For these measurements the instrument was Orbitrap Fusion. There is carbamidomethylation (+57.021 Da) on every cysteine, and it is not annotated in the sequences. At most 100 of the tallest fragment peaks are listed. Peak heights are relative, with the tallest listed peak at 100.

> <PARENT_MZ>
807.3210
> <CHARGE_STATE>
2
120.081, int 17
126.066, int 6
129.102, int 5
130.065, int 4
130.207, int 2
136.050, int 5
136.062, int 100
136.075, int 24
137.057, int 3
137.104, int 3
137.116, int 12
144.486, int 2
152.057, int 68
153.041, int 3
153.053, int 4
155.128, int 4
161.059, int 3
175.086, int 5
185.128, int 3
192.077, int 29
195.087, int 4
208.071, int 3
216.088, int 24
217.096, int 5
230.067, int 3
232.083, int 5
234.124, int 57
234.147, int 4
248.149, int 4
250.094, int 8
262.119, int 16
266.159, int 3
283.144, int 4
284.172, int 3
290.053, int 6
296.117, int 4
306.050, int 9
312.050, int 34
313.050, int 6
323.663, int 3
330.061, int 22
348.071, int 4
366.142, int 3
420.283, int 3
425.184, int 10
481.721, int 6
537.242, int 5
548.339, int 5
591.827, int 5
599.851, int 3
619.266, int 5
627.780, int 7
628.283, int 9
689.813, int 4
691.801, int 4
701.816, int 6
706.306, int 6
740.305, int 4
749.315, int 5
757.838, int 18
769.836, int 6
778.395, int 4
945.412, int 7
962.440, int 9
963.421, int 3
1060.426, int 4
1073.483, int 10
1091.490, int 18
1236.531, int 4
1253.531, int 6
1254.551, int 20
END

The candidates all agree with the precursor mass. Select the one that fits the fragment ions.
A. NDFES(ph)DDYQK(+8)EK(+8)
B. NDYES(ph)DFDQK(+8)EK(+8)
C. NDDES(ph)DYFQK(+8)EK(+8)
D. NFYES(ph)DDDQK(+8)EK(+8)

Answer: D

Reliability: 0.99
Ions assigned: 120.081 F immonium; 136.075 Y immonium; 137.116 y(1)-H2O; 155.128 y(1); 234.124 a(2); 262.119 b(2); 266.159 y(2)-H2O; 284.172 y(2); 420.283 y(3); 425.184 b(3); 481.721 y(8)-H3PO4++; 548.339 y(4); 627.780 y(10)-H3PO4++; 628.283 y(10)-H3PO4++ 13C; 778.395 y(6); 962.440 y(8)-H3PO4; 1060.426 y(8); 1091.490 y(9)-H3PO4; 1254.551 y(10)-H3PO4